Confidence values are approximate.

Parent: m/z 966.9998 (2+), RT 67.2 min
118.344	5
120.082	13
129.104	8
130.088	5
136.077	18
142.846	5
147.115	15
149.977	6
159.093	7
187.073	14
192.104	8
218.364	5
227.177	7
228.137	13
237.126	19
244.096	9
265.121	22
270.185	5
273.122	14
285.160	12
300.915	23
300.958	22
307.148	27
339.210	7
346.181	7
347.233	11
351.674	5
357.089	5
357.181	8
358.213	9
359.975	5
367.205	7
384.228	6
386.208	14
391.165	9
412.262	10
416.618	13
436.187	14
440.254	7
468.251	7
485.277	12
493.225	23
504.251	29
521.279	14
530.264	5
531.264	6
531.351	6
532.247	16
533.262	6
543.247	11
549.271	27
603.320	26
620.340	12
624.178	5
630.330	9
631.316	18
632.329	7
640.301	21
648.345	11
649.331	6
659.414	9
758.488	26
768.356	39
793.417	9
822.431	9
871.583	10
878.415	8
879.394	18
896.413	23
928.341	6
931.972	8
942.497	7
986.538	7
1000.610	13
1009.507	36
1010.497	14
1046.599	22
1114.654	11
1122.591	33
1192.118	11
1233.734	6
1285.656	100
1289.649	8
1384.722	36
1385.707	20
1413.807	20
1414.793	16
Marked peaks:
147.115 y(1) +K
307.148 y(2) +C(cam)
493.225 y(3) +W
640.301 y(4) +F
768.356 y(6) +GA
896.413 y(7) +Q
1009.507 y(8) +I
1122.591 y(9) +L
1285.656 y(10) +Y
1384.722 y(11) +V
265.121 b(2) +YT
436.187 b(4) +GN
549.271 b(5) +L
648.345 b(6) +V
129.104 y(1)-H2O
130.088 y(1)-NH3
879.394 y(7)-NH3
531.264 b(5)-H2O
532.247 b(5)-NH3
630.330 b(6)-H2O
631.316 b(6)-NH3
237.126 a(2)
521.279 a(5)
227.177 int LI
228.137 int NL
273.122 int TGN
285.160 int GNL
384.228 int GNLV
386.208 int TGNL
412.262 int LIQG
120.082 imm(F)
136.077 imm(Y)
159.093 imm(W)
Peptide candidates: {"YTGNLVYLIQGAFWC(cam)K": "99%"}
Modifications: carbamidomethylation on C15
Theoretical neutral mass: 1931.9604 Da
Precursor mass error: +12.7 ppm
Explained intensity: 54%
Backbone bonds with an ion: 12 of 15
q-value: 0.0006
Observed mass: 1931.985 Da
Order not shown by the fragments: Y1-T2, G3-N4, G11-A12

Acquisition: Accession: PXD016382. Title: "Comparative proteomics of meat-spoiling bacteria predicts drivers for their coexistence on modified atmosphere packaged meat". The sample: material: bacterial cells; medium: meat simulation medium; time: exponential growth phase. The protease here was trypsin. Instrument = Q Exactive HF-X; fragmentation = HCD.